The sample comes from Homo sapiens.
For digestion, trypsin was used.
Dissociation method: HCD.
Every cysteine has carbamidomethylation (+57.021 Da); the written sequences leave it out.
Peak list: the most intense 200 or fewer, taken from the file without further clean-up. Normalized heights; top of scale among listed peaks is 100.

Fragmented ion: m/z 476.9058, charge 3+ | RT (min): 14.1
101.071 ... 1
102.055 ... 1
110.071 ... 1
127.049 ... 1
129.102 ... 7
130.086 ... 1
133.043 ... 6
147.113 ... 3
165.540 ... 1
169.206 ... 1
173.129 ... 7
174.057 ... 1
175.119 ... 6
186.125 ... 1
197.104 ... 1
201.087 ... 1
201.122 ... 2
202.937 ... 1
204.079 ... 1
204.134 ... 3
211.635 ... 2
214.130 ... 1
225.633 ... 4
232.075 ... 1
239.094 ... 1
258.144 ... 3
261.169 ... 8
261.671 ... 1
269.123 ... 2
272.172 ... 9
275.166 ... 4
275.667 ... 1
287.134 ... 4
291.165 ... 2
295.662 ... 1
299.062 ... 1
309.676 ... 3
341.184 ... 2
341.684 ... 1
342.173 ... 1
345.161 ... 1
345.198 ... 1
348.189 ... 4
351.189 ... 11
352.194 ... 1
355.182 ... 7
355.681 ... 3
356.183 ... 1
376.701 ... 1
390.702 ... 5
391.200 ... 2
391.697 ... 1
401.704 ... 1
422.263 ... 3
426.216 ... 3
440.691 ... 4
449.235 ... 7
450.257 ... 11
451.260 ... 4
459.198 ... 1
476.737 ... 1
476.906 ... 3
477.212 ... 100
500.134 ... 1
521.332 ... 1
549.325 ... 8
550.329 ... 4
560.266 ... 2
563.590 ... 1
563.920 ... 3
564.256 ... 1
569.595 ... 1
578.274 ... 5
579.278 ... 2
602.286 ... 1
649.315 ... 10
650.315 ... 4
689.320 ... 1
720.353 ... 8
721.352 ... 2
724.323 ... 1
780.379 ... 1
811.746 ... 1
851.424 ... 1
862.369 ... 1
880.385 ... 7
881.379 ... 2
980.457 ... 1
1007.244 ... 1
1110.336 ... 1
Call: GRHVVCAAETGSGK
Est. probability: 99%
Modified residues: only the fixed ones
Formula: C57H97N21O20S
Intensity explained: 47%
Bonds covered: 12 of 13
Species: Homo sapiens
Observed mass: 1427.696 Da
Assigned peaks: {"147.11": "y1", "204.13": "y2", "291.17": "y3", "348.19": "y4", "449.24": "y5", "578.27": "y6", "649.32": "y7", "720.35": "y8", "880.39": "y9", "440.69": "y9(2+)", "214.13": "b2", "351.19": "b3", "450.26": "b4", "225.63": "b4(2+)", "549.33": "b5", "275.17": "b5(2+)", "355.18": "b6(2+)", "390.70": "b7(2+)", "851.42": "b8", "426.22": "b8(2+)", "129.10": "y1-18", "130.09": "y1-17", "186.13": "y2-18", "560.27": "y6-18", "862.37": "y9-18", "197.10": "b2-17", "422.26": "a4", "521.33": "a5", "476.91": "p(3+)", "201.09": "AE internal", "204.08": "CA-28 internal", "232.08": "CA internal", "102.06": "imm. E", "110.07": "imm. H", "133.04": "imm. C(cam)", "275.67": "b5(2+)+i", "352.19": "b3+i", "355.68": "b6(2+)+i", "356.18": "b6(2+)+2i", "391.20": "b7(2+)+i", "451.26": "b4+i", "550.33": "b5+i", "579.28": "y6+i", "650.32": "y7+i", "721.35": "y8+i"}